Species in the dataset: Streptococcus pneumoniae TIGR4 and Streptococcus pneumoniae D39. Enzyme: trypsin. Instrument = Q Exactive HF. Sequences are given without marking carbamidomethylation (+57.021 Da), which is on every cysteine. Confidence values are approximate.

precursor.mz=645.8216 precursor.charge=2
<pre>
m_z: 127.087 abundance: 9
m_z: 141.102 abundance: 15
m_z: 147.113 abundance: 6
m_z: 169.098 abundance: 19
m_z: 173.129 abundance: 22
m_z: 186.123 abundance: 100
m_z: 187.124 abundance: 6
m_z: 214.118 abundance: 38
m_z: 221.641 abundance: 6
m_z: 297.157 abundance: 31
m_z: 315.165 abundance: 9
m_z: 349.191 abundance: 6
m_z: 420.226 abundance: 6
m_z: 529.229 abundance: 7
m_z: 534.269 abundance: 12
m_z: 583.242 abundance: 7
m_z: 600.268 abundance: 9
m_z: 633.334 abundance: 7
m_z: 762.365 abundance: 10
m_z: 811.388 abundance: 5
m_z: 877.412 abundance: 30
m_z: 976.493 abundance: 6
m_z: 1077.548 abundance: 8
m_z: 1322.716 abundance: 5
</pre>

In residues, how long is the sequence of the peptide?
Residues: 12.

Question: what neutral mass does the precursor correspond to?
Taking the proton mass 1.00728 off the m/z and then multiplying by 2 gives 1289.629 Da.

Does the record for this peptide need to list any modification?
The answer is no.

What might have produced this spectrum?
NVTVDEVNAAMK, probability 99%

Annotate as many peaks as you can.
147.113 y1, 349.191 y3, 420.226 y4, 534.269 y5, 633.334 y6, 877.412 y8, 214.118 b2, 315.165 b3, 297.157 b3-H2O, 186.123 a2

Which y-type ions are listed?
y1, y3, y4, y5, y6 and y8.

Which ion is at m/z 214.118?
The peak at m/z 214.118 is the ion b2, which here means the first 2 residues (NV), charge 1+.

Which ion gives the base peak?
The m/z 186.123 peak is a2, meaning the first 2 residues (NV), charge 1+, minus CO.

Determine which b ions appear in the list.
b2 and b3.